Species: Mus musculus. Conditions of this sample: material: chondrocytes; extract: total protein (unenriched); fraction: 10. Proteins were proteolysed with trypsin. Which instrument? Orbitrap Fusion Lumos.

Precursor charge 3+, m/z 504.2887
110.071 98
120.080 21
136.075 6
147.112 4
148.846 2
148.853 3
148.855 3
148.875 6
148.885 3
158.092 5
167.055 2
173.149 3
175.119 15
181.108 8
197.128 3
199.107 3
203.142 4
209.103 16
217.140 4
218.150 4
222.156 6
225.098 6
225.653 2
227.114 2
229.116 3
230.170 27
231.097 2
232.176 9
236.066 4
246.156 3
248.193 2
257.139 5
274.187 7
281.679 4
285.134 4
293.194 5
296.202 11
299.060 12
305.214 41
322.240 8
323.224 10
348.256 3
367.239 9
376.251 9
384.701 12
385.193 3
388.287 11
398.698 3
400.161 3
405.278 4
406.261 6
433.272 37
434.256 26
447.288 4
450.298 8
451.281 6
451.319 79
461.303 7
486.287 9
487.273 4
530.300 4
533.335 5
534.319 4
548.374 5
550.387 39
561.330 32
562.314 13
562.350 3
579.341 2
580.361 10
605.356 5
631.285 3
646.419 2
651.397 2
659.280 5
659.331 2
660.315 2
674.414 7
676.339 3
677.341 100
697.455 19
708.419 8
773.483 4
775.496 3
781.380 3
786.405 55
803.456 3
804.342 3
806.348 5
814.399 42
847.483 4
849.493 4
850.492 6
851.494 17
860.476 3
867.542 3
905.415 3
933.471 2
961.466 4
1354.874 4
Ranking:
  [TMTpro]-EQDHFVK[TMTpro], probability 99%
Mods: a TMTpro tag on the N-terminus and a TMTpro tag on K7 | Elemental formula: C56[13C]14H109N13[15N]4O19 | Theoretical neutral mass: 1509.8437 Da | Precursor mass error: +0.4 ppm | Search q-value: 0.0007 | Observed mass: 1509.844 Da
Peak identities: immonium H at 110.071; immonium F at 120.080; int HF-CO at 257.139; int HF at 285.134; intact tag at 305.214; b4-H2O²⁺ at 398.698; int DHF at 400.161; a1 at 406.261; b1 at 434.256; y1 at 451.319; y6-H2O²⁺ at 530.300; a2 at 534.319; y2 at 550.387; b2 at 562.314; b3-H2O at 659.331; b3-NH3 at 660.315; b3 at 677.341; y3 at 697.455; a4 at 786.405; b4 at 814.399; a5 at 933.471; b5 at 961.466